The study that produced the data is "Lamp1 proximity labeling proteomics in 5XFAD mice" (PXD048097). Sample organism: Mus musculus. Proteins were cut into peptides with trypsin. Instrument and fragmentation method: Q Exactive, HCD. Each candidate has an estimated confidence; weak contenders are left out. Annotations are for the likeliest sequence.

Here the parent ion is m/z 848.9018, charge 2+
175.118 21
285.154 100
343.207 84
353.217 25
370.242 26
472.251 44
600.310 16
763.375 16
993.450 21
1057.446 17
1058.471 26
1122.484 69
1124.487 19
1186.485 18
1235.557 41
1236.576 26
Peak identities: 285.154: b3; 343.207: y3; 1122.484: y9-64; 472.251: y4; 175.118: y1; 993.450: y8-64; 1186.485: y9; 1057.446: y8; 600.310: y5; 763.375: y6
Putative peptide: LGNLLEM[Oxidation]M[Oxidation]YQEPAR, secure
Formula: C72H117N19O24S2; Calculated monoisotopic mass: 1695.7960 Da; Matched intensity: 71%; Cleavages seen: 8 of 13; Protein: Deoxyguanosine kinase, mitochondrial (Dguok, Q9QX60); Taxon: Mus musculus; Precursor neutral mass: 1695.789 Da; Residues the ladder does not order: L1-N3, P12-A13